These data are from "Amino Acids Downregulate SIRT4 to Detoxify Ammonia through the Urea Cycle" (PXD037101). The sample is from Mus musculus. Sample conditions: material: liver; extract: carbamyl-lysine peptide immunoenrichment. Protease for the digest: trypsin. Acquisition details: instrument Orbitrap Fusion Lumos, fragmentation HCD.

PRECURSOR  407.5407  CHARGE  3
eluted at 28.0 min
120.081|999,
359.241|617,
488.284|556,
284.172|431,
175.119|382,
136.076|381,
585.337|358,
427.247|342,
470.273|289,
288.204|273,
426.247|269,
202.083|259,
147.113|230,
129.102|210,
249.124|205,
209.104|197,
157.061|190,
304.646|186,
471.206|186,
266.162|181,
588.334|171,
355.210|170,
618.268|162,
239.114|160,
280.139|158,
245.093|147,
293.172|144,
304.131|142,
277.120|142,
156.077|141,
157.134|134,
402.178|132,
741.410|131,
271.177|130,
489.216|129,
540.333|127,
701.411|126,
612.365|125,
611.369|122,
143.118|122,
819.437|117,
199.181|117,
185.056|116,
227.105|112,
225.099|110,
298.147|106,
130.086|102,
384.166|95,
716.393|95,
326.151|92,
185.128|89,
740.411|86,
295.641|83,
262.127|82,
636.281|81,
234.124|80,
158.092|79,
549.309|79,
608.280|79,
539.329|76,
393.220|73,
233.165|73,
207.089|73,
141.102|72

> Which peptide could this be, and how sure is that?
YTHSFPEALR, probability 0.99

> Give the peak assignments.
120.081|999 immonium F,
359.241|617 y3,
488.284|556 y4,
284.172|431 none,
175.119|382 y1,
136.076|381 immonium Y,
585.337|358 y5,
427.247|342 none,
470.273|289 y4-H2O,
288.204|273 y2,
426.247|269 none,
202.083|259 none,
147.113|230 none,
129.102|210 none,
249.124|205 none,
209.104|197 none,
157.061|190 none,
304.646|186 none,
471.206|186 none,
266.162|181 none,
588.334|171 none,
355.210|170 none,
618.268|162 b5-H2O,
239.114|160 internal TH,
280.139|158 none,
245.093|147 none,
293.172|144 y5^2,
304.131|142 none,
277.120|142 none,
156.077|141 none,
157.134|134 internal AL-CO,
402.178|132 b3,
741.410|131 none,
271.177|130 y2-NH3,
489.216|129 none,
540.333|127 none,
701.411|126 none,
612.365|125 none,
611.369|122 none,
143.118|122 none,
819.437|117 y7,
199.181|117 none,
185.056|116 none,
227.105|112 internal PE,
225.099|110 internal HS,
298.147|106 none,
130.086|102 none,
384.166|95 b3-H2O,
716.393|95 none,
326.151|92 none,
185.128|89 internal AL,
740.411|86 none,
295.641|83 none,
262.127|82 none,
636.281|81 b5,
234.124|80 none,
158.092|79 y1-NH3,
549.309|79 none,
608.280|79 a5,
539.329|76 none,
393.220|73 none,
233.165|73 none,
207.089|73 internal HS-H2O,
141.102|72 none

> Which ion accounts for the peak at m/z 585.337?
m/z 585.337, ion y5, the last 5 residues (PEALR), charge 1+.

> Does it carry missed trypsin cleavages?
Zero missed sites.

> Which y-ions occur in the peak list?
y1, y2, y3, y4, y5 and y7.

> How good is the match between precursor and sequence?
That is an error of +1.4 ppm, since the calculated m/z is 407.5401.